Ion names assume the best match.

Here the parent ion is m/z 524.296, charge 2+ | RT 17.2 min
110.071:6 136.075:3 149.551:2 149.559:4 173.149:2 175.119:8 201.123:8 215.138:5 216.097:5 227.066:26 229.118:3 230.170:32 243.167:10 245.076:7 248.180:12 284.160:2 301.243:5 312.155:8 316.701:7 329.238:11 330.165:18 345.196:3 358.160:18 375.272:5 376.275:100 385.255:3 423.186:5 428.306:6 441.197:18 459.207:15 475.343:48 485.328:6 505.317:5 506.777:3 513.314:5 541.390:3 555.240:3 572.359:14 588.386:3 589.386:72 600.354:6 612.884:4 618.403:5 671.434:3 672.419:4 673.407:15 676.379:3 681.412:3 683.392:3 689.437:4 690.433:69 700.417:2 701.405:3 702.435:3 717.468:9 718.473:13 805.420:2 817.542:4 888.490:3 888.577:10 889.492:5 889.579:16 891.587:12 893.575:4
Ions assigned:
- y1 +K[TMT6plex], 376.275
- y2 +V, 475.343
- y3 +N, 589.386
- y4 +T, 690.433
- b2 +[Acetyl]-SD, 245.076
- b3 +L, 358.160
- b4 +T, 459.207
- y3-NH3, 572.359
- y4-H2O, 672.419
- y4-NH3, 673.407
- b2-H2O, 227.066
- b4-H2O, 441.197
- b5-H2O, 555.240
- a3, 330.165
- DL-CO internal, 201.123
- LT internal, 215.138
- TN internal, 216.097
- DL internal, 229.118
- cleaved tag, 230.170
Top hit: [Acetyl]-SDLTNVK[TMT6plex]
Probability correct: 0.99
Modifications: acetylation on the N-terminus and a TMT 6/10/11-plex tag on K7
Calculated monoisotopic mass: 1046.5811 Da
Share of listed intensity explained: 66%
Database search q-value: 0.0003
Source protein: Uncharacterized protein (CTHT_0073750, G0SHX9)
Position in protein: 2-8
Protein's organism: Chaetomium thermophilum

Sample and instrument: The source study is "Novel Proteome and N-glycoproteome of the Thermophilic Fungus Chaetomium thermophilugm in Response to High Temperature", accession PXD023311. Origin (species): Thermochaetoides thermophila. Sample conditions: strain: CGMCC 3.17990; material: mycelium; medium: CCM medium; time: 3 days growth; temperature: 30, 50 and 55 °C mixed in one TMT set; fraction: 8. For digestion, trypsin was used. For these measurements the instrument was Q Exactive Plus and fragmentation was done by HCD.